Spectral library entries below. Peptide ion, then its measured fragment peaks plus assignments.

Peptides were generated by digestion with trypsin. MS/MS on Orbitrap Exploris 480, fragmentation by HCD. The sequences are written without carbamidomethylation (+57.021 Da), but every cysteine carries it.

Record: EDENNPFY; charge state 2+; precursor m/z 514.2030
120.080 999 F immonium
129.102 99
132.977 42
136.075 502 Y immonium
150.988 68
159.091 57
161.642 41
165.054 353
175.119 50
181.060 52
182.081 439 y1
196.060 44
199.071 67
201.123 84
210.025 160
217.082 63 a2
217.133 252 internal PF-CO
227.067 101 b2-H2O
245.078 81 b2
245.129 47 internal PF
272.161 53
297.938 39
311.139 51 y2-H2O
323.098 40
329.149 94 y2
334.263 37
341.109 89
356.108 40 b3-H2O
389.450 38
426.200 63 y3
469.168 55
470.155 68 b4-H2O
488.165 61 b4
567.167 132
584.194 121 b5-H2O
585.181 122 b5-NH3
602.204 261 b5
680.311 74
682.235 53 b6-NH3
699.256 53 b6
Probability correct: 99%

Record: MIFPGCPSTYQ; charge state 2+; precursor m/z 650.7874
120.081 178 F immonium
130.050 591 y1-NH3
133.043 61 C(cam) immonium
136.076 530 Y immonium
147.076 999 y1
167.081 36
172.108 59
172.116 70
217.137 638 a2
237.124 61
245.132 396 b2
268.130 91 internal PST-H2O
276.087 36
286.140 67 internal PST
287.118 148
293.113 68 y2-NH3
310.140 342 y2
315.113 397 internal PGC
319.176 36
392.201 63 b3
421.208 54
431.193 46
434.185 60
446.151 44
449.203 64 internal PSTY
462.181 94 internal FPGC
481.187 58
499.196 67 internal PGCPS
559.239 67
564.224 86
582.234 113
595.273 279 y5
600.245 41 internal PGCPST
678.310 58 a6
706.306 114 b6
729.303 64
735.312 45
745.298 49
763.309 37
909.378 126 y8
Probability correct: 99%

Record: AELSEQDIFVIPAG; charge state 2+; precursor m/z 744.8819
120.081 51 F immonium
141.102 161 internal PA-CO
147.076 23 y2
169.097 309 internal PA
173.092 18 a2
201.087 47 b2
211.144 19 internal IP
244.094 18 internal QD
244.129 999 y3
247.144 14 internal FV
314.170 29 b3
345.140 14 internal SEQ
357.212 58 y4
376.186 23 internal DIF
401.202 14 b4
442.155 13
458.223 13 internal LSEQ
460.166 37 internal SEQD
475.254 16 internal DIFV
512.234 18 b5-H2O
530.245 13 b5
555.241 26
560.305 13
573.251 61
658.295 15
684.283 13
702.300 22
720.320 19
755.320 32 b7-H2O
773.330 89 b7
819.385 18
858.420 16 a8
868.402 28 b8-H2O
886.414 65 b8
920.397 22
1015.470 20 b9-H2O
1019.464 21
1033.480 63 b9
1114.540 15 b10-H2O
1132.550 31 b10
Probability correct: 99%

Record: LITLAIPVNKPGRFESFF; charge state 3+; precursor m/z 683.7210
120.080 176 F immonium
129.102 92
157.133 100 internal LA-CO
166.086 90 y1
169.133 124 internal PV-CO
185.128 64 internal LA
187.144 279 internal IT-CO
197.128 115 internal PV
199.180 999 a2
215.138 412 internal IT
226.118 69
227.175 318 b2
243.145 125 internal NK
286.175 704 internal TLA
310.212 145 b3-H2O
311.170 112 internal PVN
328.222 131 b3
371.264 72
381.249 38 internal AIPV
399.259 113 internal ITLA
439.265 118 internal PVNK
494.332 45 b5-H2O
512.343 40 b5
556.794 32
614.808 47 y10²⁺
616.332 32
630.329 68
704.356 41 y12-NH3²⁺
712.868 608 y12²⁺
769.410 88 y13²⁺
804.928 70 y14²⁺
861.470 53 y15²⁺
911.993 157 y16²⁺
986.470 608 y8
1114.565 98 y9
1228.608 178 y10
1259.649 52
1327.676 73 y11
1407.706 55 y12-NH3
1424.728 844 y12
Probability correct: 99%